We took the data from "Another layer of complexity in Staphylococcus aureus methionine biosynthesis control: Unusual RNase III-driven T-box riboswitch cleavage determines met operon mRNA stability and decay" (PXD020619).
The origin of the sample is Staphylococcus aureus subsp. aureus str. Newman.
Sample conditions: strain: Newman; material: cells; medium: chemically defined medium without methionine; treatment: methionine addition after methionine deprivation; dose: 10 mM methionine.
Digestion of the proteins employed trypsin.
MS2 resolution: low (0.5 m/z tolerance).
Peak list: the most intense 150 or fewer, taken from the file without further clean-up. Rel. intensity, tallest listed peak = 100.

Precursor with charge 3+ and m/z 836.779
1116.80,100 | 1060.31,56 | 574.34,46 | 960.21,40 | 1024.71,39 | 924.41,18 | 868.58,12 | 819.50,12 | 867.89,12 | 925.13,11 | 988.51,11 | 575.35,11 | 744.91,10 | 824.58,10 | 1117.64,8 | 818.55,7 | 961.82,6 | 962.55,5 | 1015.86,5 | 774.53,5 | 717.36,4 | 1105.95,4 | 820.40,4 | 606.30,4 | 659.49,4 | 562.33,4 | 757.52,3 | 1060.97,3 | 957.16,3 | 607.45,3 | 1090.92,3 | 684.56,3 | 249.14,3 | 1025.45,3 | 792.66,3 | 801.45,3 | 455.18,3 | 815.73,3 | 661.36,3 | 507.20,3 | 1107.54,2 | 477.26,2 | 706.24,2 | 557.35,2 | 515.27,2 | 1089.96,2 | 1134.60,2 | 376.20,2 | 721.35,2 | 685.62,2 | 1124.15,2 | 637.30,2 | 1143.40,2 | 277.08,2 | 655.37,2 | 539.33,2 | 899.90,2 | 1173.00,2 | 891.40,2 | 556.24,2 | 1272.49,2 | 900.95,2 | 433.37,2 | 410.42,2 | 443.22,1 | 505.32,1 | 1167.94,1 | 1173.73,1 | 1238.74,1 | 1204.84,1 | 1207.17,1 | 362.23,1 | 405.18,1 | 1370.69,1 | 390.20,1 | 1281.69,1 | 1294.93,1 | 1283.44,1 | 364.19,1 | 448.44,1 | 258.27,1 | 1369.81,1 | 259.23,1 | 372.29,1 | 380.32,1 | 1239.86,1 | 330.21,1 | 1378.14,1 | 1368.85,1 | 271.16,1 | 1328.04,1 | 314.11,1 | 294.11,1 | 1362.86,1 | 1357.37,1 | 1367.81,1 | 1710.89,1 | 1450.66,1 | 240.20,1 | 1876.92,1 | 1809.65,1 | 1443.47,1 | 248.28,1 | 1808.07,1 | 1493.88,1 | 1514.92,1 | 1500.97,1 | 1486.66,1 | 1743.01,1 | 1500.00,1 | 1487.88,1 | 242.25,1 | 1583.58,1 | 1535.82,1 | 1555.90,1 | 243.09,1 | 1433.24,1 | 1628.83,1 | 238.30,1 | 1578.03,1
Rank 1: YIIAEALSDAVAEALDWDK[+8.0142]ASIK[+8.0142] (90%)
Calculated mass: 2507.3130 Da
Intensity explained: 54%
Protein: Isoleucine--tRNA ligase (ileS, A6QG93)
Measured neutral mass: 2507.315 Da
Residues the ladder does not order: Y1-I2, D9-V11, A12-K23
Fragment ions: 455.18 -> y12 3+ | 824.58 -> y15 2+ | 867.89 -> y16 2+ | 924.41 -> y17 2+ | 960.21 -> y18 2+ | 1024.71 -> y19 2+ | 1060.31 -> y20 2+ | 1116.80 -> y21 2+ | 744.91 -> y21 3+ | 277.08 -> b2 | 661.36 -> b6 | 774.53 -> b7 | 659.49 -> y6-H2O | 637.30 -> y11-H2O 2+ | 1107.54 -> y21-H2O 2+ | 249.14 -> a2